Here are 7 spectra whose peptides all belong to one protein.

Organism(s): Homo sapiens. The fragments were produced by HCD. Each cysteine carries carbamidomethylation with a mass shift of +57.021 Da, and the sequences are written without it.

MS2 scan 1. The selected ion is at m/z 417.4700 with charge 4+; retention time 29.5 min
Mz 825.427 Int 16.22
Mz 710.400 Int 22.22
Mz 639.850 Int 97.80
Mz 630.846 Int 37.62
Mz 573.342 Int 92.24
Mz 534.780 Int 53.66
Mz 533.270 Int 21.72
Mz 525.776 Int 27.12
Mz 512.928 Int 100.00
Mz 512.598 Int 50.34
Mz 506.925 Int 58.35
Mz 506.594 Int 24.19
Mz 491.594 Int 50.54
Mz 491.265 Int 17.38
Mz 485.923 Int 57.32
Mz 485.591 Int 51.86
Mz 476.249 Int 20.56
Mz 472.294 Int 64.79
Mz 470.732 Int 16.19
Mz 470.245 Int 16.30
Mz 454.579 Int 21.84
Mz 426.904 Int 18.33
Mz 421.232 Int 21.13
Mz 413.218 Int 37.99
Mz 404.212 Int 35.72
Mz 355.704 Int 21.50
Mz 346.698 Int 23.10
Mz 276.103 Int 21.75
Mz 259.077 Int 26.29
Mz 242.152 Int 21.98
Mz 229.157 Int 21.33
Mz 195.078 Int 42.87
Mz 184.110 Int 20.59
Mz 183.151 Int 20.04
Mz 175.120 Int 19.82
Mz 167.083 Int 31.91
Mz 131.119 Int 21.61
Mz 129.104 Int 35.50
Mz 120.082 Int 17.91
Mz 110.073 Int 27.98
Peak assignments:
- y2 +PL, 229.157
- y4 +SR, 472.294
- y5 +T, 573.342
- y6 +H, 710.400
- y6 2+, 355.704
- y7 +D, 825.427
- y7 2+, 413.218
- y8 2+ +D, 470.732
- y9 2+ +K, 534.780
- y11 2+ +PL, 639.850
- y11 3+, 426.904
- b2 +LQ, 242.152
- b13 3+, 512.598
- y6-H2O 2+, 346.698
- y7-H2O 2+, 404.212
- y9-H2O 2+, 525.776
- y11-H2O 2+, 630.846
- internal QM[+15.9949], 276.103
- imm(H), 110.073
Proposed peptide: LQM[+15.9949]PLKDDHTSRPL 90%

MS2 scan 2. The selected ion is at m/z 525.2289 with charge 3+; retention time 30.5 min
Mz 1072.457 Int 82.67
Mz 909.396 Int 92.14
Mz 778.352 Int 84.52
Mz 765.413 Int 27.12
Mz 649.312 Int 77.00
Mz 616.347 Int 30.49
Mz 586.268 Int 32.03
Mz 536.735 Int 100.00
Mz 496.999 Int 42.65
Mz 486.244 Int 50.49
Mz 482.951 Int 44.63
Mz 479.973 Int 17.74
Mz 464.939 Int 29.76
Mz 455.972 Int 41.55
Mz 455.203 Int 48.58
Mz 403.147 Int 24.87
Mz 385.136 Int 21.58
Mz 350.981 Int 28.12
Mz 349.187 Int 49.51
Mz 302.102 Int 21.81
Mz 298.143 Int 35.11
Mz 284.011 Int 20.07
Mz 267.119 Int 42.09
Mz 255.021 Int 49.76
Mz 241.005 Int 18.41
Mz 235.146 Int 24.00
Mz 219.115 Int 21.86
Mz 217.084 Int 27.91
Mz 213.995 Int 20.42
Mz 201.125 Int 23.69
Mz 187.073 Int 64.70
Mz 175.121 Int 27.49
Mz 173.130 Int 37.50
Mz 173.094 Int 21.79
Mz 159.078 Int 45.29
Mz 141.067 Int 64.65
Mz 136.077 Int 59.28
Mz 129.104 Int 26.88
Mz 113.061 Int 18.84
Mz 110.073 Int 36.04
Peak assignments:
- y1 +R, 175.121
- y3 +SS, 349.187
- y4 +H, 486.244
- y5 +Y, 649.312
- y6 +E, 778.352
- y7 +M, 909.396
- y7 2+, 455.203
- y8 +Y, 1072.457
- y8 2+, 536.735
- y9 2+ +V, 586.268
- b2 +AD, 187.073
- b3 +D, 302.102
- b4 +T, 403.147
- b4-H2O, 385.136
- a2, 159.078
- internal TV-CO, 173.130
- internal TV, 201.125
- internal DT, 217.084
- imm(H), 110.073
- imm(Y), 136.077
Proposed peptide: ADDTVYMEYHSSR 99%

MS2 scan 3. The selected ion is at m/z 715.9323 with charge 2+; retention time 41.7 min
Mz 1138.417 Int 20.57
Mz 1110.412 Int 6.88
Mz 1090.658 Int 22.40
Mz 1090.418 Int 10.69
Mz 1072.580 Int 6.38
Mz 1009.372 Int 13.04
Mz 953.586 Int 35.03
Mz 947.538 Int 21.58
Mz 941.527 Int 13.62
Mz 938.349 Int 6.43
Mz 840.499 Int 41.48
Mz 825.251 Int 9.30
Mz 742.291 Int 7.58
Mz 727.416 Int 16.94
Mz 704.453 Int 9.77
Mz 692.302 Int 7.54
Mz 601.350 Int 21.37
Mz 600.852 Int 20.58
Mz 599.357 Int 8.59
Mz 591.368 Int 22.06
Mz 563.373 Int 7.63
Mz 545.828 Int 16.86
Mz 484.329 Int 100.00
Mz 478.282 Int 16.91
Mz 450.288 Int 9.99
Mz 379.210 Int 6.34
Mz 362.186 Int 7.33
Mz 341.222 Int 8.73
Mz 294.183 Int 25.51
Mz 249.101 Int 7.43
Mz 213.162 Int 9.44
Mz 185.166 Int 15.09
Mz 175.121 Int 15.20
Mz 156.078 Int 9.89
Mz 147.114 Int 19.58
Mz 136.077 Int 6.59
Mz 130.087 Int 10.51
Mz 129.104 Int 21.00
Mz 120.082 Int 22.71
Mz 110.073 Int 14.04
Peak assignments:
- y1 +R, 175.121
- y4 +PVI, 484.329
- y5 +D, 599.357
- y6 +Q, 727.416
- y7 +L, 840.499
- y8 +L, 953.586
- y9 2+ +H, 545.828
- b2 +VI, 213.162
- b3 +Q, 341.222
- b4 +H, 478.282
- b5 +L, 591.368
- b6 +L, 704.453
- b8 +QD, 947.538
- y10-H2O 2+, 600.852
- y10-NH3 2+, 601.350
- a2, 185.166
- a4, 450.288
- a5, 563.373
- internal IQH, 379.210
- imm(H), 110.073
Proposed peptide: VIQHLLQDPVIR 99%

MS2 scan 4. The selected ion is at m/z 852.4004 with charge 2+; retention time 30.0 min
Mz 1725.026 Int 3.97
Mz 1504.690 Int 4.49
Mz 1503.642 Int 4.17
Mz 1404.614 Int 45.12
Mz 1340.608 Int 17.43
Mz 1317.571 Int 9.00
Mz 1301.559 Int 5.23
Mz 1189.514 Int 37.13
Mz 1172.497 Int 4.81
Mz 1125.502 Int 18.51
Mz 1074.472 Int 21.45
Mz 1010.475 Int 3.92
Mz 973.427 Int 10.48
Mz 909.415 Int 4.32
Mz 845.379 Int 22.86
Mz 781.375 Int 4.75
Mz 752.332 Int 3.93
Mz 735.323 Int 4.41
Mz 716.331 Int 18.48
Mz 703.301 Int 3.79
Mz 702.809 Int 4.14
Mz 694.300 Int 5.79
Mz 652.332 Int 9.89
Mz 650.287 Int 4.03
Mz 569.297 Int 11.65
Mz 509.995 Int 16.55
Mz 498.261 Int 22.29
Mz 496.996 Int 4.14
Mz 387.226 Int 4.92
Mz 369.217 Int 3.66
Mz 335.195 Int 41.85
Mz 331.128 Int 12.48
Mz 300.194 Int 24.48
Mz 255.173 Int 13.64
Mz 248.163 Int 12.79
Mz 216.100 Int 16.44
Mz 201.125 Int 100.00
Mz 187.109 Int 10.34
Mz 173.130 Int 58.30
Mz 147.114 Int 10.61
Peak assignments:
- y1 +K, 147.114
- y2 +T, 248.163
- y3 +S, 335.195
- y4 +Y, 498.261
- y5 +A, 569.297
- y6 +M[+15.9949], 716.331
- y7 +E, 845.379
- y8 +Q, 973.427
- y9 +T, 1074.472
- y10 +D, 1189.514
- y11 +Q, 1317.571
- y12 +S, 1404.614
- y12 2+, 702.809
- y13 2+ +V, 752.332
- b2 +SL, 201.125
- b3 +V, 300.194
- b4 +S, 387.226
- y6-CH4SO, 652.332
- y7-CH4SO, 781.375
- y10-NH3, 1172.497
- y11-H2O 2+, 650.287
- y12-CH4SO, 1340.608
- y12-NH3 2+, 694.300
- b4-H2O, 369.217
- a2, 173.130
- internal VS, 187.109
- internal SQ, 216.100
- internal SQD, 331.128
Proposed peptide: SLVSQDTQEM[+15.9949]AYSTK 99%

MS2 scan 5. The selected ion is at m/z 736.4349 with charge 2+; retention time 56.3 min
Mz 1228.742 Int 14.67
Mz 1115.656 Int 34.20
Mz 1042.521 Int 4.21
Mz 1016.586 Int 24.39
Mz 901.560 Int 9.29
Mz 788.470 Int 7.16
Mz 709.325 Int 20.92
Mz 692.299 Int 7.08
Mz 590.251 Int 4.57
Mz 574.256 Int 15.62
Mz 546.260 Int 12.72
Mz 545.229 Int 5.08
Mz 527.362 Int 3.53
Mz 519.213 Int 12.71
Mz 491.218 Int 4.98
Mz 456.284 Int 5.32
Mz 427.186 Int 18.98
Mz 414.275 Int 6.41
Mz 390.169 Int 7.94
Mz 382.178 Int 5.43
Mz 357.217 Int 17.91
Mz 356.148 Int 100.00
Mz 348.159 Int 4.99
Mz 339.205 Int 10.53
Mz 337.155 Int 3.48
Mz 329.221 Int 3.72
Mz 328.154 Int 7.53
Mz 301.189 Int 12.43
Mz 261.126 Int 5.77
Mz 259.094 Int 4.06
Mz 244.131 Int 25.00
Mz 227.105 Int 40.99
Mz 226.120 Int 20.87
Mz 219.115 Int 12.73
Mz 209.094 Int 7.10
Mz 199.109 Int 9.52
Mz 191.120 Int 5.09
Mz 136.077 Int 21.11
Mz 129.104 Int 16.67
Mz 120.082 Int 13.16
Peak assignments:
- y3 +GPK, 301.189
- y4 +I, 414.275
- y5 +L, 527.362
- y7 +NF, 788.470
- y8 +L, 901.560
- y9 +D, 1016.586
- y10 +V, 1115.656
- y11 +I, 1228.742
- b2 +DK, 244.131
- b3 +I, 357.217
- b4 +V, 456.284
- y1-H2O, 129.104
- b2-H2O, 226.120
- b2-NH3, 227.105
- b3-H2O, 339.205
- a3, 329.221
- imm(F), 120.082
Proposed peptide: DKIVDLNFLIGPK 99%

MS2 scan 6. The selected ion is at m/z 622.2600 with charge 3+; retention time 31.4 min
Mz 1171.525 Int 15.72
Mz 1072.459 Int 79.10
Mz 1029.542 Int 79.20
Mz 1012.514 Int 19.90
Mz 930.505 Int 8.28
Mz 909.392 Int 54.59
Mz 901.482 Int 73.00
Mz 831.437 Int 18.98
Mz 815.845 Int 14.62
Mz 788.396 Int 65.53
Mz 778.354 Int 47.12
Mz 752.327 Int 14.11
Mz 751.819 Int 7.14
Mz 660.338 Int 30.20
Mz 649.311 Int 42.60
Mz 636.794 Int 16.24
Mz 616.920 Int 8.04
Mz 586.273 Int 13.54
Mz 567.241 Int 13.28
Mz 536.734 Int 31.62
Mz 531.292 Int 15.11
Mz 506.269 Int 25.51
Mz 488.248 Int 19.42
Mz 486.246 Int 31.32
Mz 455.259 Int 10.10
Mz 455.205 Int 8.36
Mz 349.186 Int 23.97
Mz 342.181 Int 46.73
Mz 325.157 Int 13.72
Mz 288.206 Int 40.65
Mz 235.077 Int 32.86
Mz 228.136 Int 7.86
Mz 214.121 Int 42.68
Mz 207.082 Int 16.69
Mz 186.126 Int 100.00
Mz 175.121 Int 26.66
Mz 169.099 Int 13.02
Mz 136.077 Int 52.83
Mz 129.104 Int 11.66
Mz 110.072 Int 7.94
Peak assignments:
- y1 +R, 175.121
- y3 +SS, 349.186
- y4 +H, 486.246
- y5 +Y, 649.311
- y5 2+, 325.157
- y6 +E, 778.354
- y7 +M, 909.392
- y7 2+, 455.205
- y8 +Y, 1072.459
- y8 2+, 536.734
- y9 +V, 1171.525
- y9 2+, 586.273
- y10 2+ +T, 636.794
- y12 2+ +DD, 751.819
- y14 2+ +GA, 815.845
- b2 +M[+15.9949]S, 235.077
- a2, 207.082
- imm(H), 110.072
- imm(Y), 136.077
Proposed peptide: M[+15.9949]SGADDTVYMEYHSSR 99%

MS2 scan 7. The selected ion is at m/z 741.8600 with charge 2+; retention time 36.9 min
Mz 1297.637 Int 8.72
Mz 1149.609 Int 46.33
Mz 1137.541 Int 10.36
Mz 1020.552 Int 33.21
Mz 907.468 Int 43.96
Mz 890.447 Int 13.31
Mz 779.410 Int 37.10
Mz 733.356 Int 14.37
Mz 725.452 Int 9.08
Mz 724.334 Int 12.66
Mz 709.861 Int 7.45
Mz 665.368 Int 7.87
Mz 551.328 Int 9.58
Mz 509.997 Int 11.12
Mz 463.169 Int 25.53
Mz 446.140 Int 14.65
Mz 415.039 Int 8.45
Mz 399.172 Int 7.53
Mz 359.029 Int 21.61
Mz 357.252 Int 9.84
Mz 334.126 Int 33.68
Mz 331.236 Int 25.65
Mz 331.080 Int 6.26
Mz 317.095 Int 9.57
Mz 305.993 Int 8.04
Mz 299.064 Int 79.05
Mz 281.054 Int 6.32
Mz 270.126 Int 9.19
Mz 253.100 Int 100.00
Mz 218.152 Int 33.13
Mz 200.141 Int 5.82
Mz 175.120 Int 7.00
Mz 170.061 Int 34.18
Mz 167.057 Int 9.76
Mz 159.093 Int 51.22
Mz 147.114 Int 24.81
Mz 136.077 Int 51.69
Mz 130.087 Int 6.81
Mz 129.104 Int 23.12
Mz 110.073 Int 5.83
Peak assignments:
- y1 +K, 147.114
- y2 +A, 218.152
- y3 +I, 331.236
- y5 +GY, 551.328
- y6 +N, 665.368
- y7 +N, 779.410
- y8 +Q, 907.468
- y9 +L, 1020.552
- y10 +E, 1149.609
- b2 +WM[+15.9949], 334.126
- b3 +E, 463.169
- y1-H2O, 129.104
- y1-NH3, 130.087
- y2-H2O, 200.141
- y8-NH3, 890.447
- b2-CH4SO, 270.126
- b3-CH4SO, 399.172
- parent-CH4SO 2+, 709.861
- parent-NH3 2+, 733.356
- imm(Y), 136.077
- imm(W), 159.093
Proposed peptide: WM[+15.9949]ELQNNGYIAK 99%

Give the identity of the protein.
General transcription and DNA repair factor IIH helicase/translocase subunit XPB (ERCC3, P19447).

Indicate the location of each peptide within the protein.
LQMPLKDDHTSRPL (63-76), VIQHLLQDPVIR (184-195), DKIVDLNFLIGPK (475-487), WMELQNNGYIAK (493-504), SLVSQDTQEMAYSTK (661-675), MSGADDTVYMEYHSSR (750-765), ADDTVYMEYHSSR (753-765).

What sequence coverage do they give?
Of the 782 residues in the protein, the peptides cover 82, or 10%.